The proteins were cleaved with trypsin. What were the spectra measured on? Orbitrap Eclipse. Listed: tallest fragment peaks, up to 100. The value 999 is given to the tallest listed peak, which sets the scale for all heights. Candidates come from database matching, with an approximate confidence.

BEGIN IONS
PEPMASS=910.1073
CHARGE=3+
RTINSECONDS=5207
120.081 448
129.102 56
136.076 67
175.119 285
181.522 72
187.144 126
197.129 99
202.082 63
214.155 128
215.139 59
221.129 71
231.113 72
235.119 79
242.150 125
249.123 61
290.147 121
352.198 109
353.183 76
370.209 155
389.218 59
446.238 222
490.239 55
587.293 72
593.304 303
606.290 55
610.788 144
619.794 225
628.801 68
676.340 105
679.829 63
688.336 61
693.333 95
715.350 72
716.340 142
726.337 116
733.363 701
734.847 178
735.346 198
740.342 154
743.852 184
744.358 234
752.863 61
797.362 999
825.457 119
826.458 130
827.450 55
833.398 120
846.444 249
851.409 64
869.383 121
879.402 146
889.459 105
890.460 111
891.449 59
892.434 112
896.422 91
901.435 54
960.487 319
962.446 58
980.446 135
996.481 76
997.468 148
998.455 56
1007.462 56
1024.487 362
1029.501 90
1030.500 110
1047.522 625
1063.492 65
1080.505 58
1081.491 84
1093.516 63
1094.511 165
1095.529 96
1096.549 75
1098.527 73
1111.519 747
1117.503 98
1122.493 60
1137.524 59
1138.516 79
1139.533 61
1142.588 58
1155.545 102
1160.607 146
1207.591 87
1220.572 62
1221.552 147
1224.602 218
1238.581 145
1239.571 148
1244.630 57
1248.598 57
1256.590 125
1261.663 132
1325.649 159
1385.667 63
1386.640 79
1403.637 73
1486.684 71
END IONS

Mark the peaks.
175.119 y1 +R
290.147 y2 +D
389.218 y3 +V
446.238 y4 +G
593.304 y5 +F
740.342 y6 +M[Oxidation]
797.362 y7 +G
1024.487 y9 +NL
1111.519 y10 +S
1224.602 y11 +L
1325.649 y12 +T
242.150 b2 +QL
370.209 b3 +Q
733.363 b6 +PHE
896.422 b7 +Y
997.468 b8 +T
1098.527 b9 +T
1155.545 b10 +G
1256.590 b11 +T
628.801 b11++
752.863 b13++ +FT
676.340 y6-CH4SO
846.444 y8-CH4SO
892.434 y8-H2O
960.487 y9-CH4SO
1007.462 y9-NH3
1047.522 y10-CH4SO
1093.516 y10-H2O
1160.607 y11-CH4SO
1207.591 y11-NH3
1261.663 y12-CH4SO
352.198 b3-H2O
353.183 b3-NH3
587.293 b5-NH3
715.350 b6-H2O
716.340 b6-NH3
879.402 b7-NH3
980.446 b8-NH3
490.239 b8-H2O++
1080.505 b9-H2O
1081.491 b9-NH3
1137.524 b10-H2O
1138.516 b10-NH3
1238.581 b11-H2O
1239.571 b11-NH3
619.794 b11-H2O++
1385.667 b12-H2O
1386.640 b12-NH3
693.333 b12-H2O++
1486.684 b13-H2O
743.852 b13-H2O++
901.435 b16-NH3++
214.155 a2
187.144 internal TL-CO
197.129 internal TL-H2O
202.082 internal SN
215.139 internal TL
221.129 internal TF-CO
231.113 internal TF-H2O
235.119 internal PH
249.123 internal TF
120.081 imm. F
136.076 imm. Y
744.358 b13-H2O++ 13C

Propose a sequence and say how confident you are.
QLQPHEYTTGTFTLSNLGM[Oxidation]FGVDR, 0.99

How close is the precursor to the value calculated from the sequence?
Theoretical m/z 910.1060; mass error +1.4 ppm.